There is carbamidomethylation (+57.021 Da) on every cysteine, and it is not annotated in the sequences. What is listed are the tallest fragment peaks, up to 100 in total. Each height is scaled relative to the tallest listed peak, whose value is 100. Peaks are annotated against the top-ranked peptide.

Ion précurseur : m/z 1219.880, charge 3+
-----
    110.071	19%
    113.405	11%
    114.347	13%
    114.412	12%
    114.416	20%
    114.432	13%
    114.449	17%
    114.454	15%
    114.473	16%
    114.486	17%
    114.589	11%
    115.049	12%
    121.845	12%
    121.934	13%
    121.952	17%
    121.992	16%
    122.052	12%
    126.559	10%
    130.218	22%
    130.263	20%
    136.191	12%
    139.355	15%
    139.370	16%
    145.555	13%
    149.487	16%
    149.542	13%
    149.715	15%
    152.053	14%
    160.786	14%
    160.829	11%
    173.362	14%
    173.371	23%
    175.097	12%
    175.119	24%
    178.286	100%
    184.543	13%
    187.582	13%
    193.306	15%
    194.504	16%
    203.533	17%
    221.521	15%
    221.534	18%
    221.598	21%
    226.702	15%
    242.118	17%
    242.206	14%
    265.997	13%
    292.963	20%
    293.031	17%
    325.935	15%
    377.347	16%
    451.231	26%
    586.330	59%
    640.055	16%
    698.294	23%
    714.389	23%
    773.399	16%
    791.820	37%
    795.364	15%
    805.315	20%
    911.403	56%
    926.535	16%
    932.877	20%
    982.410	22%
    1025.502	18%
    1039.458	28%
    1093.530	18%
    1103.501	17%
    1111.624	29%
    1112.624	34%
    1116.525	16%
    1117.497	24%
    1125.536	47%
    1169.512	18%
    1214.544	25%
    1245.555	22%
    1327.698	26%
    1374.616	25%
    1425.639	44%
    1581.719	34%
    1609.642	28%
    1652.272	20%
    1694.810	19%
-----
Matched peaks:
911.403: b8
1425.639: y11
1581.719: y13
1609.642: b14
451.231: y3
175.119: y1
982.410: b18++
932.877: b17++
805.315: b14++
1694.810: y14
110.071: H immonium
1169.512: y9
1093.530: y19++
Call: (+42.01)-ATPRPCADGPCCSHPSAVLGVQQTLEEMDFER [very likely]
Chemical formula: C151H237N45O53S4
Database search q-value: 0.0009
Protein match: Ankyrin repeat domain-containing protein 39 (ANKRD39, Q53RE8)
Neutral mass: 3656.618 Da

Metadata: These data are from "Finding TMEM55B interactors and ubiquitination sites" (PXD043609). In terms of species, the sample is from Homo sapiens. Sample details: strain: U2OS; material: cells; genotype: overexpression of TMEM55B-GFP; extract: GFP immunoprecipitation, gel bands. Enzyme: trypsin. Instrument = Orbitrap Fusion Lumos; fragmentation = HCD.